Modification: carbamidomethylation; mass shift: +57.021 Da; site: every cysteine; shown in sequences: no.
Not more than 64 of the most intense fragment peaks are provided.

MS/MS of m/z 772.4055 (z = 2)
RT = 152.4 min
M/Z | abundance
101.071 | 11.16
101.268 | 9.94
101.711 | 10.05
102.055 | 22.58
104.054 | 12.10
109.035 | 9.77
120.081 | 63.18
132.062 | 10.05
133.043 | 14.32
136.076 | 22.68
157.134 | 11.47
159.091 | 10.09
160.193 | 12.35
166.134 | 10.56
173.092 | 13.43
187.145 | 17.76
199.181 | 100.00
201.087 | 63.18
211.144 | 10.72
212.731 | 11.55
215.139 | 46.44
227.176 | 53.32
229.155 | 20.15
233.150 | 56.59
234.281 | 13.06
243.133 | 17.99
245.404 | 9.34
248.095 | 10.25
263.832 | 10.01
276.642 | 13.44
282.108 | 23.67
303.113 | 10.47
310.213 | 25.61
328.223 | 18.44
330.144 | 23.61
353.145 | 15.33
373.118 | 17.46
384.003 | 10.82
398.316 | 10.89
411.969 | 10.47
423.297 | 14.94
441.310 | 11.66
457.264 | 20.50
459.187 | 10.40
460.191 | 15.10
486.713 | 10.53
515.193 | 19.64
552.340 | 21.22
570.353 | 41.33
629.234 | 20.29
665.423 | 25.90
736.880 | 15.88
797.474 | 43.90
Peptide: LITIEINPDCAAIT
Estimated confidence: 90%
PTMs: only the fixed ones | Chemical formula: C67H114N16O23S | Monoisotopic mass: 1542.7963 Da | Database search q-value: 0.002 | From protein: Catechol O-methyltransferase (COMT, P21964) | Organism: Homo sapiens | Termini: one end was not made by the enzyme | Stretches of unproven order: I6-N7, P8-A12, I13-T14
Fragment ions: 102.055 (y1-H2O), 133.043 (imm(C(cam))), 199.181 (a2), 215.139 (y2-H2O), 227.176 (b2), 233.150 (y2), 243.133 (internal-IE), 303.113 (internal-CAA), 310.213 (b3-H2O), 328.223 (b3), 373.118 (internal-PDC), 423.297 (b4-H2O), 441.310 (b4), 457.264 (internal-ITIE), 515.193 (internal-PDCAA), 552.340 (b5-H2O), 570.353 (b5), 665.423 (b6-H2O), 797.474 (b7)

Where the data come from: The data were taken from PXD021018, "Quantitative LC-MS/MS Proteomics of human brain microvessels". Sample from Homo sapiens. Sample details: material: brain microvessels; extract: tryptic peptides (FASP). Protein digestion was performed with trypsin. MS2 spectra: HCD, acquired on Q Exactive HF.